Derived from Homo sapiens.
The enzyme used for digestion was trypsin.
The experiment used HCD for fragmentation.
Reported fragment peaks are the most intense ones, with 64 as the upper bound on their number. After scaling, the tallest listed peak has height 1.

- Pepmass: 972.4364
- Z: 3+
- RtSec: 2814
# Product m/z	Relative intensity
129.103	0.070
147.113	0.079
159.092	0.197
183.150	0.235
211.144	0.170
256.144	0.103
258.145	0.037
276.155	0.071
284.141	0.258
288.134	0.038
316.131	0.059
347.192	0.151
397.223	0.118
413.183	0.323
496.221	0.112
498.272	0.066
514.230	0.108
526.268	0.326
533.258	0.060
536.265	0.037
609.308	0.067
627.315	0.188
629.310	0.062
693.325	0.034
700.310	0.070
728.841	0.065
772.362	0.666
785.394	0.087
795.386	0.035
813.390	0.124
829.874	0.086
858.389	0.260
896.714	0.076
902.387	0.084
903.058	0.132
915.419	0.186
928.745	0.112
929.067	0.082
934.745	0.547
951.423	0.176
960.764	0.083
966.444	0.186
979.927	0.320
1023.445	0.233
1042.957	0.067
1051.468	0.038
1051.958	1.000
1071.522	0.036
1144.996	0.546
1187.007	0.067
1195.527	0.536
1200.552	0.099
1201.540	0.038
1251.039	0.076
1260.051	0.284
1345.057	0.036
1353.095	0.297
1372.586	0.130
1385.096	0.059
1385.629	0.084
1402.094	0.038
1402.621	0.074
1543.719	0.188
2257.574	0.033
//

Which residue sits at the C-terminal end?
K (lysine).

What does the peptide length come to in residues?
Length: 29 residues.

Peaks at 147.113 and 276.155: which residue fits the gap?
The peaks are 129.042 apart, matching glutamate (E) with residue mass 129.043.

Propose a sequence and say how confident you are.
  LPWETWGSGGEGN[+0.9840]SAGGAERPGPMGEAEK, probability 99%

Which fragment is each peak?
y23²⁺ 1051.958 | y16²⁺ 772.362 | y28³⁺ 934.745 | y24²⁺ 1144.996 | y25²⁺ 1195.527 | b4 526.268 | int(PWE) 413.183 | y21²⁺ 979.927 | y27²⁺ 1353.095 | y26²⁺ 1260.051 | y18²⁺ 858.389 | int(PW) 284.141 | a2 183.150 | y22²⁺ 1023.445 | immonium W 159.092 | b5 627.315 | y16 1543.719 | parent-H2O³⁺ 966.444 | y9 915.419 | y20²⁺ 951.423 | b2 211.144 | y3 347.192 | b13 1372.586 | b6 813.390 | b3 397.223 | int(PWET) 514.230 | int(PW-CO) 256.144 | b11 1200.552 | a6 785.394 | y17²⁺ 829.874 | y14 1385.629 | y27³⁺ 902.387 | y1 147.113 | y26-H2O²⁺ 1251.039 | y2 276.155 | y1-H2O 129.103 | int(PWETW) 700.310 | b5-H2O 609.308 | y25-NH3²⁺ 1187.007 | y23-H2O²⁺ 1042.957 | a4 498.272 | y15²⁺ 728.841 | y5 533.258 | int(WE) 316.131 | b28²⁺ 1385.096 | int(TW) 288.134 | y10²⁺ 536.265 | y2-H2O 258.145 | y10 1071.522 | b6-H2O 795.386 | y14²⁺ 693.325